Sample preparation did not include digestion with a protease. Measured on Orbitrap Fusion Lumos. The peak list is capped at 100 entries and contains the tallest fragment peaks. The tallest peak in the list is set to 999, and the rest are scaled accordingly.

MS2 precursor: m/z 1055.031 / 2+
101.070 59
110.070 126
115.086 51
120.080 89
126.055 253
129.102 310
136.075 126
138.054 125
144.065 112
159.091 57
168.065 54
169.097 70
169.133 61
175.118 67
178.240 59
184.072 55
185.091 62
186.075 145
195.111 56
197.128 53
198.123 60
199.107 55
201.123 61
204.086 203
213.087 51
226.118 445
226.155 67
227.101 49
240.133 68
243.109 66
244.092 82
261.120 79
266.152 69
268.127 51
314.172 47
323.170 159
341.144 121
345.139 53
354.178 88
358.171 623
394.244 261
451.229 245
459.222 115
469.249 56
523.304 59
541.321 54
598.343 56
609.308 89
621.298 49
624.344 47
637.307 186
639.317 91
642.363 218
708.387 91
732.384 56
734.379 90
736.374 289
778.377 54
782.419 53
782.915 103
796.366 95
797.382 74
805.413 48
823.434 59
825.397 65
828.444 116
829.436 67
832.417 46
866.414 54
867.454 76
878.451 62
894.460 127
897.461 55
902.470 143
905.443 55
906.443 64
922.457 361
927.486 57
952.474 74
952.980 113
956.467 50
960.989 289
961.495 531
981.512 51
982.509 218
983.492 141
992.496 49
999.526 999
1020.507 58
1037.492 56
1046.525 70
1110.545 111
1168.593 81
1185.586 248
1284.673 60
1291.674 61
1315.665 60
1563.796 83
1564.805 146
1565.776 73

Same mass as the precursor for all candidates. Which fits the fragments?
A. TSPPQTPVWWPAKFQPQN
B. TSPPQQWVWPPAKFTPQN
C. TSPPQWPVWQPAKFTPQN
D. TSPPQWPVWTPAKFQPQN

Choice B, TSPPQQWVWPPAKFTPQN. For the b and y ions, the match counts are 4 for A, 13 for B, 8 for C and 5 for D.

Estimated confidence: firm
Explained peaks: y2 at 261.120 | y3 at 358.171 | y4 at 459.222 | y6 at 734.379 | y7 at 805.413 | y8 at 902.470 | y9 at 999.526 | y10 at 1185.586 | y11 at 1284.673 | y16 2+ at 960.989 | b6 at 639.317 | b7 at 825.397 | b9 at 1110.545 | y2-H2O at 243.109 | y2-NH3 at 244.092 | y3-NH3 at 341.144 | y9-H2O at 981.512 | y9-NH3 at 982.509 | y10-NH3 at 1168.593 | y16-NH3 2+ at 952.474 | b3-H2O at 268.127 | b6-H2O at 621.298 | b8-H2O at 906.443 | b15-H2O 2+ at 867.454 | precursor-NH3 2+ at 1046.525 | internal-PPA at 266.152 | internal-PPQ at 323.170 | internal-PQQ at 354.178 | internal-PPAK at 394.244 | internal-PPQQ at 451.229 | internal-PPQQW at 637.307 | internal-PPAKFT at 642.363 | internal-PPQQWV at 736.374 | imm(Q) at 101.070 | imm(F) at 120.080 | imm(W) at 159.091 | y16-NH3 2+ isotope at 952.980 | y16 2+ isotope at 961.495